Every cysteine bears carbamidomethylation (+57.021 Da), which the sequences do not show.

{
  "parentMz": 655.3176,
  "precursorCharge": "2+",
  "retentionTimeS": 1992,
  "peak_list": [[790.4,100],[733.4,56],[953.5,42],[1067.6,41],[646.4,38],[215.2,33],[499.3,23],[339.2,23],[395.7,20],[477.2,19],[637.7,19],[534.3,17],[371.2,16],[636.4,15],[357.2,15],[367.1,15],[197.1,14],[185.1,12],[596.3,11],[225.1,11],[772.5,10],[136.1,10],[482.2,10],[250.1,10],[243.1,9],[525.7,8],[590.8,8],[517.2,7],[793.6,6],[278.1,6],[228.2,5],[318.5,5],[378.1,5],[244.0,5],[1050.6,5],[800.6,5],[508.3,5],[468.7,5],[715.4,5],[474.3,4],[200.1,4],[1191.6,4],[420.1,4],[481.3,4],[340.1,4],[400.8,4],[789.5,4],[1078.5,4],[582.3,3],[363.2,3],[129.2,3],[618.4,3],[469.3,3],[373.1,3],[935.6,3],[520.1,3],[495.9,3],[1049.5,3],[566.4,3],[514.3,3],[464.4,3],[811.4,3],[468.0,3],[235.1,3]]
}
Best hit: ELNYGPHQWR(+10), firm
Precursor error: -2.5 ppm; Matched intensity: 74%; Cleavages seen: 9 of 9; Source protein: Beta-galactosidase (lacZ, P00722); Order not fixed by the main ion series: none
Matched peaks: imm(Y) (136.1) | y(1) (185.1) | a(2) (215.2) | b(2)-18 (225.1) | b(2) (243.1) | b(3)-18 (339.2) | b(3) (357.2) | y(5)^2 (367.1) | y(2) (371.2) | y(6)^2 (395.7) | y(7)^2 (477.2) | y(3)-18 (481.3) | y(3)-17 (482.2) | y(3) (499.3) | b(4) (520.1) | y(8)^2 (534.3) | y(9)^2 (590.8) | y(4)-18 (618.4) | y(4) (636.4) | precursor-18^2 (646.4) | y(5)-18 (715.4) | y(5) (733.4) | y(6) (790.4) | b(7) (811.4) | y(7) (953.5) | y(8)-18 (1049.5) | y(8)-17 (1050.6) | y(8) (1067.6)

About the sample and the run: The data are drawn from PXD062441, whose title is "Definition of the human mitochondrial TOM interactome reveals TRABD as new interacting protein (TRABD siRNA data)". Sample: Homo sapiens. The sample: strain: HEK293 Flp-In T-REx; material: whole cell lysate; medium: SILAC DMEM high glucose with 10% dialyzed FBS; time: 72 h after siRNA transfection; silac mix: TRABD siRNA versus non-targeting siRNA. The proteins underwent trypsin digestion. Which instrument and fragmentation? Orbitrap Ascend and HCD. Fragment masses are of low resolution, good to about 0.5 m/z.